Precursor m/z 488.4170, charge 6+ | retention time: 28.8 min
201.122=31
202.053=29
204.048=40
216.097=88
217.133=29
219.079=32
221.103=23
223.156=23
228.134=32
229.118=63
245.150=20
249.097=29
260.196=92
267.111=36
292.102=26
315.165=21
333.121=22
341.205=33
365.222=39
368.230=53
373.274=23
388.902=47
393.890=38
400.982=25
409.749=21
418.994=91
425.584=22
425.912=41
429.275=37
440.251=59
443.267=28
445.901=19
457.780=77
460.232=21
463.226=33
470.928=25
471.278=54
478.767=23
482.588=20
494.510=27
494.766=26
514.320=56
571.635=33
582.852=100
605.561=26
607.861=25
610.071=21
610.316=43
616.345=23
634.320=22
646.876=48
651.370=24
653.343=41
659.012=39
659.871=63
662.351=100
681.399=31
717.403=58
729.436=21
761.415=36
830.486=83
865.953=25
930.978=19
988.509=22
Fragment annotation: no ion series assigned
Candidate: unassigned
Observed mass: 2924.458 Da

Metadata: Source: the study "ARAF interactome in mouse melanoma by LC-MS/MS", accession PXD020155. Organism: Mus musculus. Sample details: strain: NRAS-mutated mouse melanoma cells; material: cultured melanoma cells; medium: HAM F-12 with 10% fetal bovine serum; extract: anti-ARAF immunoprecipitation, on-bead tryptic digest. Proteolysis: trypsin. Acquisition details: instrument Q Exactive HF-X, fragmentation HCD.